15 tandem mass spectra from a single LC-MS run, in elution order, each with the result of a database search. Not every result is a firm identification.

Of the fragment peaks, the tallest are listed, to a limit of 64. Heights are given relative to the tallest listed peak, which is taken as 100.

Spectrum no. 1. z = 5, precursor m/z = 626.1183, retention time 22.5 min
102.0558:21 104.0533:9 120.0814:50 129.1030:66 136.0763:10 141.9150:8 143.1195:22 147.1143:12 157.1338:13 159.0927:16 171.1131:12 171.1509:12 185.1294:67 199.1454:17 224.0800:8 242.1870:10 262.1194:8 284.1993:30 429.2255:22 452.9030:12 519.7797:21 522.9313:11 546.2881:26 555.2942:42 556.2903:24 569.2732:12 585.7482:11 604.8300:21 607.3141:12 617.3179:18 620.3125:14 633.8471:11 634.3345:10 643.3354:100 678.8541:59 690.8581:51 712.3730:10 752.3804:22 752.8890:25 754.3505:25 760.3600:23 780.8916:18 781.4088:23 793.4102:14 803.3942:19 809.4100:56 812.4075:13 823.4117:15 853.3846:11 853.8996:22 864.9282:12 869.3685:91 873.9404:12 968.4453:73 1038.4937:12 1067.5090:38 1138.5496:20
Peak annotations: y1 +K = 147.1143, y11²⁺ = 643.3354, y11³⁺ = 429.2255, y12²⁺ +A = 678.8541, y12³⁺ = 452.9030, y13²⁺ +F = 752.3804, y14²⁺ +G = 780.8916, y15²⁺ +G = 809.4100, y16²⁺ +E = 873.9404, b2 +KI = 242.1870, b10²⁺ = 519.7797, b11²⁺ +A = 555.2942, b12²⁺ +V = 604.8300, b14²⁺ +GD = 690.8581, b16³⁺ +EG = 522.9313, b17²⁺ +G = 812.4075, y1-H2O = 129.1030, y11-H2O²⁺ = 634.3345, y16-H2O²⁺ = 864.9282, b11-H2O²⁺ = 546.2881, b17-H2O²⁺ = 803.3942, int(AV-CO) = 143.1195, int(LA-CO) = 157.1338, int(AV) = 171.1131, int(LA) = 185.1294, int(GGF) = 262.1194, immonium E = 102.0558, immonium M = 104.0533, immonium F = 120.0814, y13²⁺ M+1 = 752.8890
Leading candidate: KILAADGHMTAVGDEGGFAPNLKSHDEAFK
Certainty: fairly high
Competing matches: n/a
Modifications: none
Error: +9.9 ppm
Measured neutral mass: 3125.555 Da

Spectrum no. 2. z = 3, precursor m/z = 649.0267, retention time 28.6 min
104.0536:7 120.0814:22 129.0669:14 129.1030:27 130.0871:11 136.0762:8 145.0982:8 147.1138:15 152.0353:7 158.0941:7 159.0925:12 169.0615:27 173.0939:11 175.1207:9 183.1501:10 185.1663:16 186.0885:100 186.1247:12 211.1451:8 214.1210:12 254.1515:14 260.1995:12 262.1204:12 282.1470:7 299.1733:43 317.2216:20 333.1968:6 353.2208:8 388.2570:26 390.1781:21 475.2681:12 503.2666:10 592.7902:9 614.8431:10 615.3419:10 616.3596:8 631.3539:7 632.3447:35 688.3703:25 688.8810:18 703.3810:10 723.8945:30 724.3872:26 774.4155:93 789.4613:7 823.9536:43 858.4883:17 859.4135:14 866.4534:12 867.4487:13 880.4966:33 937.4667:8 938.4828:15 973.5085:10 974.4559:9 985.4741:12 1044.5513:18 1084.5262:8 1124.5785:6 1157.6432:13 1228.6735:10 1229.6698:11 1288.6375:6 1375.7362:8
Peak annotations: y1 +K = 147.1138, y2 +I = 260.1995, y3 +Q = 388.2570, y5 +QD = 631.3539, y7 +AR = 858.4883, y8 +D = 973.5085, y9 +A = 1044.5513, y10 +L = 1157.6432, y11 +A = 1228.6735, y11²⁺ = 614.8431, y12 +F = 1375.7362, y12²⁺ = 688.3703, y13²⁺ +A = 723.8945, y14²⁺ +T = 774.4155, y15²⁺ +V = 823.9536, y16²⁺ +L = 880.4966, b2 +GQ = 186.0885, b3 +L = 299.1733, y1-H2O = 129.1030, y1-NH3 = 130.0871, b2-NH3 = 169.0615, b3-NH3 = 282.1470, a2 = 158.0941, int(TA-CO) = 145.0982, int(TA) = 173.0939, immonium F = 120.0814, y11²⁺ M+1 = 615.3419, y11 M+1 = 1229.6698
Leading candidate: GQLVTAFALADARQDQIK
Certainty: high
Competing matches: n/a
Modifications: none
Error: +7.9 ppm
Measured neutral mass: 1944.058 Da

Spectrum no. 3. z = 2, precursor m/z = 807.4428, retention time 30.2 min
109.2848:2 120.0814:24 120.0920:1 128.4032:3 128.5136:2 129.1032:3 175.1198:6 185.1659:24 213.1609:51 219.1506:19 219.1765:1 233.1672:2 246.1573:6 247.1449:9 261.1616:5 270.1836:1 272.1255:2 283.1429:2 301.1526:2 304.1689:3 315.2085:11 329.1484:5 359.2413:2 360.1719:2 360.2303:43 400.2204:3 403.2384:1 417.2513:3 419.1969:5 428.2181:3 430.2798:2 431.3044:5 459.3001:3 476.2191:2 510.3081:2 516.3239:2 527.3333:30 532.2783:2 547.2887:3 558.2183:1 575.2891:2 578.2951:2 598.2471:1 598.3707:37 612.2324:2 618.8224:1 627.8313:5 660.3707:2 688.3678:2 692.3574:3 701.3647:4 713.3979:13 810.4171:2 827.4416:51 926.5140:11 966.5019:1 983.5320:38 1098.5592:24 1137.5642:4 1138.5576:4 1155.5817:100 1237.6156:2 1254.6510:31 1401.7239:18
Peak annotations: y1 +R = 175.1198, y2 +A = 246.1573, y3 +L = 359.2413, y4 +A = 430.2798, y5 +P = 527.3333, y6 +A = 598.3707, y7 +D = 713.3979, y8 +N = 827.4416, y9 +V = 926.5140, y10 +G = 983.5320, y11 +D = 1098.5592, y12 +G = 1155.5817, y12²⁺ = 578.2951, y13 +V = 1254.6510, y13²⁺ = 627.8313, y14 +F = 1401.7239, y14²⁺ = 701.3647, b2 +VL = 213.1609, b3 +F = 360.2303, b4 +V = 459.3001, b5 +G = 516.3239, b7 +DG = 688.3678, y5-NH3 = 510.3081, y8-NH3 = 810.4171, y10-NH3 = 966.5019, y12-H2O = 1137.5642, y12-NH3 = 1138.5576, y13-H2O²⁺ = 618.8224, y14-H2O²⁺ = 692.3574, a2 = 185.1659, a4 = 431.3044, a7 = 660.3707, int(FV-CO) = 219.1506, int(LF-CO) = 233.1672, int(FV) = 247.1449, int(LF) = 261.1616, int(VGD) = 272.1255, int(FVG) = 304.1689, int(VND) = 329.1484, int(LFVG) = 417.2513, int(FVGD) = 419.1969, immonium F = 120.0814
Leading candidate: VLFVGDGVNDAPALAR
Certainty: high
Competing matches: n/a
Modifications: none
Error: +8.5 ppm
Measured neutral mass: 1612.871 Da

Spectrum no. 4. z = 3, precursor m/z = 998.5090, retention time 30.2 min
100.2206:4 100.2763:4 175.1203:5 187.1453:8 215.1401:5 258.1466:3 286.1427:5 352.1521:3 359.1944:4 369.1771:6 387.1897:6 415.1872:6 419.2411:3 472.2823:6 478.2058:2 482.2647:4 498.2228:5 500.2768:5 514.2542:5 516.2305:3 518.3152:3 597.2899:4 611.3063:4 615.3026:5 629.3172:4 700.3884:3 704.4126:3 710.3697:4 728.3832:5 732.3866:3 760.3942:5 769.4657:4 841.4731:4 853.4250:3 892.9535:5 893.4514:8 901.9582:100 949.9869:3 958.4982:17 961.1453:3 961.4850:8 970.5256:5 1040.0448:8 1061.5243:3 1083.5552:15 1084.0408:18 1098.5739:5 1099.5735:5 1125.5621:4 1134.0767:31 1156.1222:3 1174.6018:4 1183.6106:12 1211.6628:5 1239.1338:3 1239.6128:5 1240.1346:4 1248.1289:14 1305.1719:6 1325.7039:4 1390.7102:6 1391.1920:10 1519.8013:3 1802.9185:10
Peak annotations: y1 +R = 175.1203, y3 +MI = 419.2411, y4 +V = 518.3152, y6 +SV = 704.4126, y7 +H = 841.4731, y8 +E = 970.5256, y9 +Q = 1098.5739, y10 +L = 1211.6628, y11 +N = 1325.7039, y13 +GH = 1519.8013, y13²⁺ = 760.3942, y15²⁺ +GE = 853.4250, y16 +P = 1802.9185, y16²⁺ = 901.9582, y17²⁺ +I = 958.4982, y18²⁺ +Y = 1040.0448, y19²⁺ +S = 1083.5552, y20²⁺ +T = 1134.0767, y21²⁺ +V = 1183.6106, y22²⁺ +E = 1248.1289, b2 +LT = 215.1401, y16-H2O²⁺ = 892.9535, y16-NH3²⁺ = 893.4514, y17-NH3²⁺ = 949.9869, y20-NH3²⁺ = 1125.5621, y22-H2O²⁺ = 1239.1338, y22-NH3²⁺ = 1239.6128, b4-NH3 = 369.1771, b5-NH3 = 482.2647, b6-NH3 = 611.3063, b7-NH3 = 710.3697, b10-NH3 = 1061.5243, b11-NH3 = 1174.6018, a2 = 187.1453, int(TSY) = 352.1521, int(PGEGH) = 478.2058, y9 M+1 = 1099.5735
Leading candidate: LTNGIEVTSYIPGEGHNLQEHSVVMIR
Certainty: fairly high
Competing matches: n/a
Modifications: none
Error: -0.8 ppm
Measured neutral mass: 2992.505 Da

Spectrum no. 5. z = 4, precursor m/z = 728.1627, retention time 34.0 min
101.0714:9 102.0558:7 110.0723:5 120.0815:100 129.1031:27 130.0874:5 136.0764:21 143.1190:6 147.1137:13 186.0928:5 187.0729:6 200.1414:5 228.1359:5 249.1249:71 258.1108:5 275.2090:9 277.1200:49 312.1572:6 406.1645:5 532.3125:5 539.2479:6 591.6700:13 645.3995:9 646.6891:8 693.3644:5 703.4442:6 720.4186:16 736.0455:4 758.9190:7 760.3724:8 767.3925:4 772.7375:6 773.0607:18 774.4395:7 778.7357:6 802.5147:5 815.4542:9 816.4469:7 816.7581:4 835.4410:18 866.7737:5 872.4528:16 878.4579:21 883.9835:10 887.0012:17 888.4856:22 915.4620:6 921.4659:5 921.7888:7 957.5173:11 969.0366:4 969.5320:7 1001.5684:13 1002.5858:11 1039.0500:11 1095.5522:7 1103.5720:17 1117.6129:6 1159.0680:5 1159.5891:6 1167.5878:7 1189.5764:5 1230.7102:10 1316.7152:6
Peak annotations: y1 +K = 147.1137, y17²⁺ = 887.0012, y17³⁺ = 591.6700, y1-H2O = 129.1031, y1-NH3 = 130.0874, b25-H2O²⁺ = 1316.7152, int(PDV) = 312.1572, immonium Q = 101.0714, immonium E = 102.0558, immonium F = 120.0815, immonium Y = 136.0764
Leading candidate: VKYLAQGTLYPDVIESVSFKGPSAVIK
Certainty: low
Competing matches: QLGLRPADIVAM[Oxidation]QGPFSRELNRALLK - very low
Measured neutral mass: 2908.622 Da

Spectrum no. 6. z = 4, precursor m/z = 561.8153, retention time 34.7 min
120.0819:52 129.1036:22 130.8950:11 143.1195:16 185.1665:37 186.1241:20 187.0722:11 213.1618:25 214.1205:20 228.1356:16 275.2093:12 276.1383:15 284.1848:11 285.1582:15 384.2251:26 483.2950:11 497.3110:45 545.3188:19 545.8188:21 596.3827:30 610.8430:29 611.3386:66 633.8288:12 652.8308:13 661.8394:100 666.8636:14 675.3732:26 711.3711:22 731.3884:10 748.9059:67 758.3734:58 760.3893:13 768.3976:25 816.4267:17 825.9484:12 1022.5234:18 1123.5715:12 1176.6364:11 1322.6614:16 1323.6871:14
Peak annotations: y2 +KK = 275.2093, y8 = 1022.5234, y9 +T = 1123.5715, y12 +GAA = 1322.6614, y12²⁺ = 661.8394, y13²⁺ +V = 711.3711, y14²⁺ +N = 768.3976, b2 +IV = 213.1618, b6 = 497.3110, b7 +V = 596.3827, y1-H2O = 129.1036, y12-H2O²⁺ = 652.8308, y15-NH3²⁺ = 816.4267, a2 = 185.1665, int(VGG) = 214.1205, int(GVA) = 228.1356, int(GGVA) = 285.1582, int(INVG) = 384.2251
Leading candidate: IVGGVAVINVGAATETEMKEKK
Certainty: fairly high
Competing matches: n/a
Modifications: none
Error: +5.6 ppm
Measured neutral mass: 2243.232 Da

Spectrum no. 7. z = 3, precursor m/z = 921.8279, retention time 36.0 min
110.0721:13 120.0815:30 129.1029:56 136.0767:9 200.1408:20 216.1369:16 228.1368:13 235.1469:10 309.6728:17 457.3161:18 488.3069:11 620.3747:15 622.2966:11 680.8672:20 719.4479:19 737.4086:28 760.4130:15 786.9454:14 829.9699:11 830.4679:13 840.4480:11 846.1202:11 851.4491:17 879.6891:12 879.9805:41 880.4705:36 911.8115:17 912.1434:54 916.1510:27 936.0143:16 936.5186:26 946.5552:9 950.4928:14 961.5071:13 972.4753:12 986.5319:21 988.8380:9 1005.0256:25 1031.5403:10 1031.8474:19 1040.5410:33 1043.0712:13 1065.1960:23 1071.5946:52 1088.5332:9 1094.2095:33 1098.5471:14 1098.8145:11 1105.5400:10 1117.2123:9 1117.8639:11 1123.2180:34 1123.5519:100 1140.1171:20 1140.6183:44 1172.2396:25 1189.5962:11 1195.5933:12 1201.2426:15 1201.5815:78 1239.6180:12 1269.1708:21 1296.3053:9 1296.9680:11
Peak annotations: y8 = 946.5552, y14²⁺ = 829.9699, y16²⁺ +PD = 936.0143, y17²⁺ +T = 986.5319, y18²⁺ +L = 1043.0712, y19²⁺ +G = 1071.5946, y20²⁺ +H = 1140.1171, y22³⁺ +EQ = 846.1202, b2 +NI = 228.1368, b5 +EQH = 622.2966, b10 = 1105.5400, b9-H2O = 972.4753, b11-H2O = 1201.5815, a2 = 200.1408, p-NH3³⁺ = 916.1510, immonium H = 110.0721, y14²⁺ M+1 = 830.4679, y16²⁺ M+1 = 936.5186, y20²⁺ M+1 = 1140.6183
Leading candidate: NIEQHGLTPDNIRLTDEAMLTIIR
Certainty: fairly high
Competing matches: n/a
Modifications: none
Error: +8.4 ppm
Measured neutral mass: 2762.462 Da

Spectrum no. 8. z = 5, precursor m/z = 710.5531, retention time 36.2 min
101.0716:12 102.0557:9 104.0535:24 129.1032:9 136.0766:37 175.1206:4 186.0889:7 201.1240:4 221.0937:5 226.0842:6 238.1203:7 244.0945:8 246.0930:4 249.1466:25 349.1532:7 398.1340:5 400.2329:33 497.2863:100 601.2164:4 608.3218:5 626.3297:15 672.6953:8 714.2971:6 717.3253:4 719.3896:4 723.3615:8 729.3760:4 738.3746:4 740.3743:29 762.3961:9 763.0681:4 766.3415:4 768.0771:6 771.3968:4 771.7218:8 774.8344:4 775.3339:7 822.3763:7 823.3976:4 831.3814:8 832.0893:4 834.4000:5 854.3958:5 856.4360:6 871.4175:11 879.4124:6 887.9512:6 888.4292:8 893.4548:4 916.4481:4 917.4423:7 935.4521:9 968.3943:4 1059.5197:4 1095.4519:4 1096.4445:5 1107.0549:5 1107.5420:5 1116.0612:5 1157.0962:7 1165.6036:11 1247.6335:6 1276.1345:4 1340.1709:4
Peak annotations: y1 +R = 175.1206, y4 +PGA = 400.2329, y5 +P = 497.2863, y5²⁺ = 249.1466, y6 +E = 626.3297, y7 +N = 740.3743, y8 +M = 871.4175, y17²⁺ = 887.9512, b12²⁺ = 717.3253, b13²⁺ +D = 774.8344, b14²⁺ +I = 831.3814, b19²⁺ = 1059.5197, b20²⁺ +L = 1116.0612, b21²⁺ +V = 1165.6036, b24³⁺ +YGQ = 893.4548, y6-H2O = 608.3218, y8-NH3 = 854.3958, b4-H2O = 398.1340, b14-H2O²⁺ = 822.3763, b15-NH3²⁺ = 879.4124, b20-H2O²⁺ = 1107.0549, b20-NH3²⁺ = 1107.5420, a1 = 102.0557, int(GQ) = 186.0889, int(SL) = 201.1240, int(YG) = 221.0937, int(NE-H2O) = 226.0842, int(NE) = 244.0945, int(MN) = 246.0930, int(YGQ) = 349.1532, immonium Q = 101.0716, immonium M = 104.0535, immonium Y = 136.0766, b13²⁺ M+1 = 775.3339
Leading candidate: EGNDLYHEFKEADILGKASLVYGQMNEPPGAR
Certainty: fairly high
Competing matches: n/a
Modifications: none
Error: +7.0 ppm
Measured neutral mass: 3547.729 Da

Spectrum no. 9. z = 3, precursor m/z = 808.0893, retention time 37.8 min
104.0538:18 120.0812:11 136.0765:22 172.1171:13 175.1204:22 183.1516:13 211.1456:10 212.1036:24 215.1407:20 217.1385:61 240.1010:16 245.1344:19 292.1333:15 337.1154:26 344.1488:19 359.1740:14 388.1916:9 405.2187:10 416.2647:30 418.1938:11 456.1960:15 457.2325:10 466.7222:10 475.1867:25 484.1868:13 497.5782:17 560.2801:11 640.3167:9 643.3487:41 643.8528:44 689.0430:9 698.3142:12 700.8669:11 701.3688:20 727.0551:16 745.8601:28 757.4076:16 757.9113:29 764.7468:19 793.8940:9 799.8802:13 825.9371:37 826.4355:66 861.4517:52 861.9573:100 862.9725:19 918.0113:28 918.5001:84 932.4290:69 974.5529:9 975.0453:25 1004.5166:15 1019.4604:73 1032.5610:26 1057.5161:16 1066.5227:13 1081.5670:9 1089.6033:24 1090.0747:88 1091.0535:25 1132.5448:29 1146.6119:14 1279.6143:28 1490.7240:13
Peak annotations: y1 +R = 175.1204, y3 +LQ = 416.2647, y11²⁺ = 643.3487, y12²⁺ +D = 700.8669, y13²⁺ +I = 757.4076, y14²⁺ +H = 825.9371, y15²⁺ +A = 861.4517, y16²⁺ +L = 918.0113, y17²⁺ +L = 974.5529, b2 +ML = 245.1344, b4 +DD = 475.1867, b6 +LL = 701.3688, b9-H2O = 1004.5166, b10-H2O²⁺ = 560.2801, a2 = 217.1385, int(LDD) = 344.1488, int(LDDL) = 457.2325, immonium M = 104.0538, y11²⁺ M+1 = 643.8528, y13²⁺ M+1 = 757.9113, y14²⁺ M+1 = 826.4355, y15²⁺ M+1 = 861.9573
Leading candidate: MLDDLLAHIDGEREAVIDLQR
Certainty: fairly high
Competing matches: n/a
Modifications: none
Error: +5.7 ppm
Measured neutral mass: 2421.246 Da

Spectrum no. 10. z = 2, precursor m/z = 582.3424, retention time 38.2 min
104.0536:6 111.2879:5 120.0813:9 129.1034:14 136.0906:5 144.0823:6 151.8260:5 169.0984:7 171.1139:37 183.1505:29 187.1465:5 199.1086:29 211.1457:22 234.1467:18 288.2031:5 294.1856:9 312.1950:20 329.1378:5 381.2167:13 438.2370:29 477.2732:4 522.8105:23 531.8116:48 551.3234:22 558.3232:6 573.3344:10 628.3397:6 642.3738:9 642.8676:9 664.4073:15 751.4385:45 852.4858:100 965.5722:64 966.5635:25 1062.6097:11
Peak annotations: y2 +SK = 234.1467, y3 +F = 381.2167, y4 +G = 438.2370, y5 +L = 551.3234, y6 +L = 664.4073, y7 +S = 751.4385, y8 +T = 852.4858, y9 +L = 965.5722, y10²⁺ +P = 531.8116, b2 +TP = 199.1086, b3 +L = 312.1950, y1-H2O = 129.1034, y10-H2O²⁺ = 522.8105, b3-H2O = 294.1856, a2 = 171.1139, p-H2O²⁺ = 573.3344, int(PL-CO) = 183.1505, int(PL) = 211.1457, immonium F = 120.0813
Leading candidate: TPLTSLLGFSK
Certainty: high
Competing matches: n/a
Modifications: none
Error: +9.0 ppm
Measured neutral mass: 1162.670 Da

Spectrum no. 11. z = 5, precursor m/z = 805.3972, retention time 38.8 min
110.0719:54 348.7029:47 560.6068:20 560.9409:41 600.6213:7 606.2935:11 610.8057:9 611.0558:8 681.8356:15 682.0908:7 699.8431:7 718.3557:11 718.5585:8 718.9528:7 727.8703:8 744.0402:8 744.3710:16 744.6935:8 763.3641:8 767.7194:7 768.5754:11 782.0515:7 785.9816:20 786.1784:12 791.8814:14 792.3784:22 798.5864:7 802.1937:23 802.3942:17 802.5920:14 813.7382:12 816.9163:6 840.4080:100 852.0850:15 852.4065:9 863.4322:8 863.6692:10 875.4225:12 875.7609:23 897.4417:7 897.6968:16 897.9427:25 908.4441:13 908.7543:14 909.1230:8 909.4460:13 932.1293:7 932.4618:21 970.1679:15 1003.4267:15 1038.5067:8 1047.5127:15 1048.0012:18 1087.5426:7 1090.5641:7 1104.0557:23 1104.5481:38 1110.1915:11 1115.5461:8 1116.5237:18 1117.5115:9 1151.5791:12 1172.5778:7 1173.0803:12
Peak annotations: y5²⁺ = 348.7029, y11²⁺ = 681.8356, y12²⁺ +Y = 763.3641, y13²⁺ +G = 791.8814, y14²⁺ +P = 840.4080, y14³⁺ = 560.6068, y15³⁺ +H = 606.2935, y20²⁺ = 1115.5461, y20³⁺ = 744.0402, y21³⁺ +A = 767.7194, y24³⁺ +ADH = 875.4225, y25³⁺ +V = 908.4441, y26³⁺ +A = 932.1293, b9 = 1003.4267, b10 +L = 1116.5237, b17²⁺ = 897.4417, b21²⁺ = 1047.5127, b22²⁺ +I = 1104.0557, b23²⁺ +H = 1172.5778, b23³⁺ = 782.0515, b21-H2O²⁺ = 1038.5067, immonium H = 110.0719, y14³⁺ M+1 = 560.9409, y20³⁺ M+1 = 744.3710, y13²⁺ M+1 = 792.3784, y24³⁺ M+1 = 875.7609, y26³⁺ M+1 = 932.4618, b22²⁺ M+1 = 1104.5481, b23²⁺ M+1 = 1173.0803
Leading candidate: VSSYHDANELLAVADHAGATAIHPGYGFFAEDFRFAR
Certainty: fairly high
Competing matches: n/a
Modifications: none
Error: +8.9 ppm
Measured neutral mass: 4021.950 Da

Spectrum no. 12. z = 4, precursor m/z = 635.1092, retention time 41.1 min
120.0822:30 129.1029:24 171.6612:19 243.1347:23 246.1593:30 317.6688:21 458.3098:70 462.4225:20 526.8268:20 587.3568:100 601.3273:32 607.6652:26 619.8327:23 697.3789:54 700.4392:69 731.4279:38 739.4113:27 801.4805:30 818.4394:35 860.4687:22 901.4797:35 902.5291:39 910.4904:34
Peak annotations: y2 +AR = 246.1593, y4 +VL = 458.3098, y5 +E = 587.3568, y6 +I = 700.4392, y7 +T = 801.4805, y8 +T = 902.5291, b7 = 739.4113, b13²⁺ = 697.3789, b15²⁺ +IE = 818.4394, b16-NH3²⁺ = 860.4687, b17-H2O²⁺ = 910.4904, int(EI) = 243.1347
Leading candidate: EGKLDPVIGRAQEIETTIEVLAR
Certainty: fairly high
Competing matches: n/a
Modifications: none
Error: +8.5 ppm
Measured neutral mass: 2536.408 Da

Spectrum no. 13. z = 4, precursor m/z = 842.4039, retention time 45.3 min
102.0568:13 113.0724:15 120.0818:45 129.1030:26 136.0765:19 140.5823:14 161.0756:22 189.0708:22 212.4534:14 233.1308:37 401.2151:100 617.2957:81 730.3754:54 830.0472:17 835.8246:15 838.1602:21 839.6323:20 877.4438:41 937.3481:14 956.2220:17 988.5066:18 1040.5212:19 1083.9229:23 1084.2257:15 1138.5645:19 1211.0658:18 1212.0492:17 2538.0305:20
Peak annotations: y3 +PER = 401.2151, y5 +TD = 617.2957, y6 +I = 730.3754, y7 +F = 877.4438, y20²⁺ = 1211.0658, b2 +GM = 189.0708, a2 = 161.0756, immonium E = 102.0568, immonium F = 120.0818, immonium Y = 136.0765
Leading candidate: GMETTLDVVEGMQFDRGYLSPYFITDPER
Certainty: fairly high
Competing matches: n/a
Modifications: none
Error: +8.3 ppm
Measured neutral mass: 3365.586 Da

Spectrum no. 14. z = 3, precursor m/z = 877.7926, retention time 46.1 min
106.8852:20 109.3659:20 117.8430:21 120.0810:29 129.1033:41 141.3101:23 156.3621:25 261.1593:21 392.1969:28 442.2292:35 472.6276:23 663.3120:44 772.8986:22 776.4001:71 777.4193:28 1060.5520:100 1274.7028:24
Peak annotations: y2 +NK = 261.1593, y3 +M = 392.1969, y6 +AEA = 663.3120, y7 +I = 776.4001, y10 +GNI = 1060.5520, y12 +TI = 1274.7028, b4 = 442.2292, y1-H2O = 129.1033
Leading candidate: EIAQVGTISANSDATIGNIIAEAMNK
Certainty: fairly high
Competing matches: n/a
Modifications: none
Error: +12.8 ppm
Measured neutral mass: 2630.356 Da

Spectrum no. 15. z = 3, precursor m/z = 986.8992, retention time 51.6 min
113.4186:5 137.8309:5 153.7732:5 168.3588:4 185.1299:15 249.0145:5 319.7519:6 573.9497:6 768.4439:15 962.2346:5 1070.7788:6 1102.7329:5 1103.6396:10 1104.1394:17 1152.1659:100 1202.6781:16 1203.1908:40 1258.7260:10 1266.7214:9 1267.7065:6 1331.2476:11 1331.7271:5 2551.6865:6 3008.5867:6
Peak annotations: y22²⁺ = 1103.6396, y23²⁺ +P = 1152.1659, y25²⁺ +QT = 1266.7214, y26²⁺ +E = 1331.2476, b2 +IA = 185.1299, y22²⁺ M+1 = 1104.1394
Leading candidate: IALEQTPPELAADIVDRGIVLTGGGALLR
Certainty: low
Competing matches: n/a
Measured neutral mass: 2957.676 Da

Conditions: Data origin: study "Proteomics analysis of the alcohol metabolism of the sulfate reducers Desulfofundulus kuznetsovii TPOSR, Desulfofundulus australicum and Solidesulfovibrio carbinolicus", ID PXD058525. Mid-exponential cells pelleted, sonicated, reduced (DTT), urea-denatured, acrylamide-alkylated, protein aggregation capture on magnetic beads, on-bead trypsin digestion, C8 cleanup; label-free nLC-MS/MS on Orbitrap Exploris 480. Recorded for this sample: material: cells; genotype: wild type; treatment: electron donor: ethanol; dose: 20 mM; medium: sulfate basal medium with cobalt and vitamin B12; time: mid-exponential phase. The proteins underwent trypsin digestion. The instrument in this experiment was Orbitrap Exploris 480; ions were fragmented by HCD.